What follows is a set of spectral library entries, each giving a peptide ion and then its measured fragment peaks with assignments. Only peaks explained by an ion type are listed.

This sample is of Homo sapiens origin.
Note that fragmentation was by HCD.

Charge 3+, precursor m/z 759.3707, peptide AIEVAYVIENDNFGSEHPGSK
136.076 25 immonium Y
147.113 6 y1
157.134 100 a2
185.129 53 b2
185.165 6 internal VI-CO
201.125 7 internal EV-CO
213.160 8 internal VI
229.119 8 internal EV
235.108 6 internal AY
243.134 8 internal IE
263.141 6 y5++
291.167 4 y3
300.157 8 internal EVA
314.172 41 b3
334.177 20 internal VAY
388.220 44 y4
413.240 8 b4
447.260 5 internal AYVI
463.222 7 internal EVAY
484.281 6 b5
525.276 15 y5
644.783 6 y12++
700.796 7 y13-NH3++
709.307 7 y13++
765.851 19 y14++
798.375 30 y8
815.383 18 y15++
896.913 18 y16++
897.416 22 y16++ M+1
932.440 8 y17++
945.449 7 y9
1046.485 16 y19++
1059.489 12 y10
1288.557 12 y12
1417.607 21 y13
1530.701 13 y14
Confidence in the match: 99%

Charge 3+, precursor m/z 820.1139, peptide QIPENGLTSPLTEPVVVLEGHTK
169.133 26 internal PV-CO
197.128 49 internal PV
214.155 67 a2
215.138 17 internal LT
224.139 8 b2-H2O
227.103 14 internal PE
242.150 26 b2
294.181 26 internal PLT-H2O
296.197 14 internal PVV
312.191 8 internal PLT
341.143 15 internal PEN
398.166 11 internal PENG
442.240 24 y4
511.249 14 internal PENGL
539.817 32 y10++
571.284 21 y5
612.298 10 internal PENGLT
684.368 34 y6
783.435 42 y7
803.451 8 y15++
882.506 39 y8
922.462 14 b9-H2O
940.469 11 b9
981.572 12 y9
1078.626 100 y10
1100.585 8 y21-NH3++
1109.096 22 y21++
1207.663 17 y11
1308.710 16 y12
1518.852 23 y14
1605.897 9 y15
1706.924 7 y16
1707.925 9 y16 M+1
Confidence in the match: 99%